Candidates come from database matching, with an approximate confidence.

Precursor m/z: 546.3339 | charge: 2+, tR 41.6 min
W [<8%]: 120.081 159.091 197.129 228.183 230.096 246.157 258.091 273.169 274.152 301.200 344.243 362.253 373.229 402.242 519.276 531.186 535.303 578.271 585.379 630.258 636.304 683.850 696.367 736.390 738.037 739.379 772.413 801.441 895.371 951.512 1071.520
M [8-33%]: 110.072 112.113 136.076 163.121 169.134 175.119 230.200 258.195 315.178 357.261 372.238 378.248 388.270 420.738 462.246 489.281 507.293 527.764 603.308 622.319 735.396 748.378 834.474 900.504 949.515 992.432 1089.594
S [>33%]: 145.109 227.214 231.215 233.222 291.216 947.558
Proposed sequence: [iTRAQ4plex]-LVLDESK[iTRAQ4plex] - firm, 99%
Modifications: an iTRAQ 4-plex tag on the N-terminus and an iTRAQ 4-plex tag on K7
Chemical formula: C43[13C]6H86N10[15N]2O15
Calculated mass: 1090.6478 Da
Intensity explained: 28%
Bonds covered: 6 of 6
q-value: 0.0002
Neutral mass: 1090.653 Da
Order taken from the database: none
Peaks accounted for: tag ion at 145.109, a1 at 230.200, b1 at 258.195, y1 at 291.216, b2 at 357.261, y2 at 378.248, y3-H2O at 489.281, y3 at 507.293, b4 at 585.379, y4 at 622.319, y5 at 735.396, b6 at 801.441, y6 at 834.474

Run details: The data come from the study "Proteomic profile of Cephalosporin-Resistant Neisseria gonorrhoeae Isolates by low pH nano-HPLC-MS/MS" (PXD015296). The specimen is from Neisseria gonorrhoeae. The study compares the whole-cell proteomes of three extended-spectrum cephalosporin-resistant Neisseria gonorrhoeae clinical isolates with the susceptible reference strain ATCC 49226 to explore resistance mechanisms. All four strains were labelled with iTRAQ 4plex, mixed, and fractionated by high-pH reversed-phase chromatography before low-pH nano-LC-MS/MS. Recorded for this sample: material: cells; medium: GC agar; time: 20 h growth; extract: whole-cell lysate, tryptic peptides; itraq channels: reference strain ATCC 49226 (114) and three cephalosporin-resistant clinical isolates (115, 116, 117). Protease for the digest: trypsin. Instrument for these spectra: Q Exactive.